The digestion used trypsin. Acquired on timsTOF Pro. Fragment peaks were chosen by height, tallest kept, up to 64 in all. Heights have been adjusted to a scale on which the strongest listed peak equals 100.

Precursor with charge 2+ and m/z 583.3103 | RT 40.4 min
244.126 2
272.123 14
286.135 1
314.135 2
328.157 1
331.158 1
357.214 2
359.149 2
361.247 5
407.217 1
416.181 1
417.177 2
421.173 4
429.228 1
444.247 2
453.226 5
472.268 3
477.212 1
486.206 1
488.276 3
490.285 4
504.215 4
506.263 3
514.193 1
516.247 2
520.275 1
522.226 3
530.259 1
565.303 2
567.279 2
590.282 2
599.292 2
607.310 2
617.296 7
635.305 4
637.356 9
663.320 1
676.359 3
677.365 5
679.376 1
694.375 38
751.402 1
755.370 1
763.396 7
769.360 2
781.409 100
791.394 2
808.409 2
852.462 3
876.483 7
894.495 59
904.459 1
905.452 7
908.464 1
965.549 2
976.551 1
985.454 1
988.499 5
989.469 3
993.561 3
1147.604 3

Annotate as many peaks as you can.
244.126 [a3] | 272.123 [b3] | 357.214 [internal VLSG] | 361.247 [y3] | 421.173 [internal SGFE] | 472.268 [y4-H2O] | 488.276 [y9-H2O++] | 490.285 [y4] | 637.356 [y5] | 676.359 [y6-H2O] | 694.375 [y6] | 763.396 [y7-H2O] | 781.409 [y7] | 876.483 [y8-H2O] | 894.495 [y8] | 993.561 [y9]

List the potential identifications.
GDVLSGFETLK, probability 0.99

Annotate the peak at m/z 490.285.
m/z 490.285 is due to y4, that is, the last 4 residues (ETLK), charge 1+.

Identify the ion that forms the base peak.
The signal at m/z 781.409 corresponds to y7, namely the last 7 residues (SGFETLK), charge 1+.

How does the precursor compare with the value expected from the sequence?
Referenced to the computed m/z of 583.3086, the error is +2.9 ppm.